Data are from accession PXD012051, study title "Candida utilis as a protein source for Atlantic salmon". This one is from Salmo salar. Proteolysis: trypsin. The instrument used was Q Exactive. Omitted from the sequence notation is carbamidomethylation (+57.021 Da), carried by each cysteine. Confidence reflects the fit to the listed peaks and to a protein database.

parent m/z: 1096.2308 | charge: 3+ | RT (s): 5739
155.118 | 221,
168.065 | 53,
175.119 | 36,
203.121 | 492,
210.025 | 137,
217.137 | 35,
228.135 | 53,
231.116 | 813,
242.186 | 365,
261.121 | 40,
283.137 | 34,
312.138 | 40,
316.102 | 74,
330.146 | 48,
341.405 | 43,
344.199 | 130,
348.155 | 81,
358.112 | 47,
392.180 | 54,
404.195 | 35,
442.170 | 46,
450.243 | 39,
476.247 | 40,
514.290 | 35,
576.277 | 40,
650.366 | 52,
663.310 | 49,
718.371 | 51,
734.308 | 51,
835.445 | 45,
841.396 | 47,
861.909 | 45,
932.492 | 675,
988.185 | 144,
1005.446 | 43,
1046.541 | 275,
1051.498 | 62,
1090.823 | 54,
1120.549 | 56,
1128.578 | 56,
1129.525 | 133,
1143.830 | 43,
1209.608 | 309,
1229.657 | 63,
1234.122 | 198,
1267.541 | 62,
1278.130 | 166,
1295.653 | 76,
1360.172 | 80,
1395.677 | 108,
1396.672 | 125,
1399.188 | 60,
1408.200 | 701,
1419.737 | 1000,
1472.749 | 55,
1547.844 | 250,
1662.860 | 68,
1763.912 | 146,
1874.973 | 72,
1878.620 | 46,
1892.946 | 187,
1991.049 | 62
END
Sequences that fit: {"VMIKPYSPMTFVQ[+0.9840]TDKPIYNPGQTVQFR": "70%", "VMIKPYSPMTFVQTDKPIYNPGQTVQFR at M+1": "25%"}
The 1 Da shift has two readings: isotope or deamidation.
Protein: Alpha-2-macroglobulin isoform X1 (LOC106612536, A0ABM3FAW8)
Position in protein: 118-145
Organism: Salmo salar
Precursor neutral mass: 3285.671 Da
Annotated peaks (top candidate): 175.119: y1 | 450.243: y3 | 650.366: y5 | 835.445: y7 | 932.492: y8 | 1046.541: y9 | 1209.608: y10 | 1419.737: y12 | 1547.844: y13 | 1662.860: y14 | 1763.912: y15 | 1892.946: y16 | 1278.130: y22^2+ | 1408.200: y24^2+ | 231.116: b2 | 344.199: b3 | 1295.653: b11 | 1399.188: y24-18^2+ | 228.135: b4-17^2+ | 861.909: b15-17^2+ | 203.121: a2 | 242.186: internal IK | 261.121: internal PY | 312.138: internal PMT-18 | 330.146: internal PMT | 348.155: internal PYS | 476.247: internal KPYS